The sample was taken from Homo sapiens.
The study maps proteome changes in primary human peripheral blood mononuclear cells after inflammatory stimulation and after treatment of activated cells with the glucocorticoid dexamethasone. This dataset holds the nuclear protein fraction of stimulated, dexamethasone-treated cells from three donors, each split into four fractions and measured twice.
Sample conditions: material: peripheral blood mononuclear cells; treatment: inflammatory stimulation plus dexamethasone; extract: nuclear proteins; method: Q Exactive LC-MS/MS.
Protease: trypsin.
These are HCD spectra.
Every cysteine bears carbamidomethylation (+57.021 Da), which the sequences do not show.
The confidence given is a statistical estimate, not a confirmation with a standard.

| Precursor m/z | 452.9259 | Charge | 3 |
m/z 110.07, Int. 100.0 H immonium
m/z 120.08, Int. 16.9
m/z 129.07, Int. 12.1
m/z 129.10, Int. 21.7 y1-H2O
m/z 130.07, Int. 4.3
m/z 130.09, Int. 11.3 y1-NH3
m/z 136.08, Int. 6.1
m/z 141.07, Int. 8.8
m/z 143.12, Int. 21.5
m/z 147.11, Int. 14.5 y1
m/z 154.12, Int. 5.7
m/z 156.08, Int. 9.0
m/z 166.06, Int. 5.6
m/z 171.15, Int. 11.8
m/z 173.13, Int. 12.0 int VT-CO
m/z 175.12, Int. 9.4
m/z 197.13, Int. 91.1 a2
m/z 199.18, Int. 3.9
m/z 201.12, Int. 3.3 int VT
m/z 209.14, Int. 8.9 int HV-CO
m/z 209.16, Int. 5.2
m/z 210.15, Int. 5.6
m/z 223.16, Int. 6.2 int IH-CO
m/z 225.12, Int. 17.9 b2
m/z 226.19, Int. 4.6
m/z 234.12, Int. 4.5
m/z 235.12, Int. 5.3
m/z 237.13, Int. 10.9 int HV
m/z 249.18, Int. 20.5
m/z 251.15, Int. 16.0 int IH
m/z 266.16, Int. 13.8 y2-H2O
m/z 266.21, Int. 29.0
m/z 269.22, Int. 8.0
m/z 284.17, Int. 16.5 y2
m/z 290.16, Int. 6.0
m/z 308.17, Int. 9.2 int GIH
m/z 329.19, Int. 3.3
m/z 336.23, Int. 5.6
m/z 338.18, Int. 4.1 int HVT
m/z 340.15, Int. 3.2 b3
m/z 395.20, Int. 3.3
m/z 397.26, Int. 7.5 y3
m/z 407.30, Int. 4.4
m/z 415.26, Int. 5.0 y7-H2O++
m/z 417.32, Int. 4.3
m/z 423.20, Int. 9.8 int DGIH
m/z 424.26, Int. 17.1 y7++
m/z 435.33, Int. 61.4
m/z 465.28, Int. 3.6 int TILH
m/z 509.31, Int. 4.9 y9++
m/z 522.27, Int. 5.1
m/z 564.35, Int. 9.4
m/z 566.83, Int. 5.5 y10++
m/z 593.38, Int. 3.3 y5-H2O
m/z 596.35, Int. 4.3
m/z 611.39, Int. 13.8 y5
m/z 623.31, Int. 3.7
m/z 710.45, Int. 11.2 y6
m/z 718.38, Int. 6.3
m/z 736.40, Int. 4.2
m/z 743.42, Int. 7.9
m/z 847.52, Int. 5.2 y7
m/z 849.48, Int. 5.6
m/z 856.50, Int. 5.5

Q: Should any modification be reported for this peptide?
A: Yes, cyclisation to pyroglutamate on the N-terminus.

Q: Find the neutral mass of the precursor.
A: 1355.756 Da, calculated as (m/z − 1.00728) × 3.

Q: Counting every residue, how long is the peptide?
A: Residues: 12.

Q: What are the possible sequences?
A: {"(-17.03)-QLDGIHVTILHK": "99%"}

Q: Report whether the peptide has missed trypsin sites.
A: There are none.

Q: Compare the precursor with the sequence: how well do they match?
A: Referenced to the computed m/z of 452.9260, the error is -0.2 ppm.